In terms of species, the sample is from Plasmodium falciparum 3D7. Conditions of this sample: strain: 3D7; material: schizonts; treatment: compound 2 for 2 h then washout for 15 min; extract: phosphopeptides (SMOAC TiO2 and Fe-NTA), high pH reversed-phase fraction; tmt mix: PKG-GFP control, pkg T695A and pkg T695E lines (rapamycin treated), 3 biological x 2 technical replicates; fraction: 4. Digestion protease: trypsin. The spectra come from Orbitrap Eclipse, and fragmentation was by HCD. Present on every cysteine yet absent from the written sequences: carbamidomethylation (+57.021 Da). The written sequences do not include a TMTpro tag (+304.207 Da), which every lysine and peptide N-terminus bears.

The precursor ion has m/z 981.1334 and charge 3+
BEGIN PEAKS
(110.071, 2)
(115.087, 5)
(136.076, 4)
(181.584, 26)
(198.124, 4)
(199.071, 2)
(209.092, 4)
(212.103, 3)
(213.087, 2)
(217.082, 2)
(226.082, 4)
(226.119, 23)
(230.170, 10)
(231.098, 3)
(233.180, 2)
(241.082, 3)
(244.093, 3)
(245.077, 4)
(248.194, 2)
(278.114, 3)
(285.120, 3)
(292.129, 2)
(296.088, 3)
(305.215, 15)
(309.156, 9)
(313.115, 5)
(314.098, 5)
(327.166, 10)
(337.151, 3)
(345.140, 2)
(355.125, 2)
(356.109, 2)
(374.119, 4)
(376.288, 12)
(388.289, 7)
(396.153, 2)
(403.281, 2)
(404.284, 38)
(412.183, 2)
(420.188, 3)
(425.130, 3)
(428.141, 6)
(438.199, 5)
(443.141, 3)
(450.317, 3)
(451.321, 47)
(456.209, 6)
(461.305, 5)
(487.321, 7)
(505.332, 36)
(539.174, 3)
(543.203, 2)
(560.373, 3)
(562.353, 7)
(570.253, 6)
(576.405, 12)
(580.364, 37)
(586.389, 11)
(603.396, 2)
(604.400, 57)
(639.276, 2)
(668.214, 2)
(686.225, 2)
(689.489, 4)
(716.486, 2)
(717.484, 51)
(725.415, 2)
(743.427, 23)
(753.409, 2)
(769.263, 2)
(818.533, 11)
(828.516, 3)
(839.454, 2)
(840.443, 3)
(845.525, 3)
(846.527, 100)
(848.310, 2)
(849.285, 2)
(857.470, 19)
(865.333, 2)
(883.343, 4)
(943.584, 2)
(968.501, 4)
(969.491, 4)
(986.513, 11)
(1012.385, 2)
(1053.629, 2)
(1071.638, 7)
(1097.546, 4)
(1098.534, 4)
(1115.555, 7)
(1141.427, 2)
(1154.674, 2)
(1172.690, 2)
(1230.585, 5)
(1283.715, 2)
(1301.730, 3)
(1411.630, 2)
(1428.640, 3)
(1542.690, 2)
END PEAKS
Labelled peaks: 451.321 (y1 +K); 580.364 (y2 +E); 743.427 (y3 +Y); 857.470 (y4 +N); 986.513 (y5 +E); 1115.555 (y6 +E); 1230.585 (y7 +D); 404.284 (b1 +V); 505.332 (b2 +T); 604.400 (b3 +V); 717.484 (b4 +L); 846.527 (b5 +E); 943.584 (b6 +P); 1071.638 (b7 +Q); 1172.690 (b8 +T); 1301.730 (b9 +E); 562.353 (y2-H2O); 725.415 (y3-H2O); 839.454 (y4-H2O); 840.443 (y4-NH3); 968.501 (y5-H2O); 969.491 (y5-NH3); 1097.546 (y6-H2O); 1098.534 (y6-NH3); 1428.640 (y9-H3PO4); 1542.690 (y10-H3PO4); 487.321 (b2-H2O); 586.389 (b3-H2O); 828.516 (b5-H2O); 1053.629 (b7-H2O); 1154.674 (b8-H2O); 1283.715 (b9-H2O); 376.288 (a1); 576.405 (a3); 689.489 (a4); 818.533 (a5); 198.124 (PQ-CO internal); 213.087 (TE-H2O internal); 217.082 (ED-CO internal); 226.082 (EN-H2O internal); 226.119 (PQ internal); 231.098 (TE internal); 244.093 (EN internal); 245.077 (ED internal); 278.114 (NY internal); 309.156 (PQT-H2O internal); 327.166 (PQT internal); 345.140 (TEN internal); 356.109 (EDE-H2O internal); 374.119 (EDE internal); 456.209 (EPQT internal); 570.253 (PQTEN internal); 136.076 (imm. Y); 305.215 (cleaved tag)
Matches: {"VTVLEPQTENS(ph)EDEENYEK": 0.99}
Calculated monoisotopic mass: 2940.3775 Da | Precursor mass error: +0.3 ppm | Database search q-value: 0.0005 | Protein's organism: Plasmodium falciparum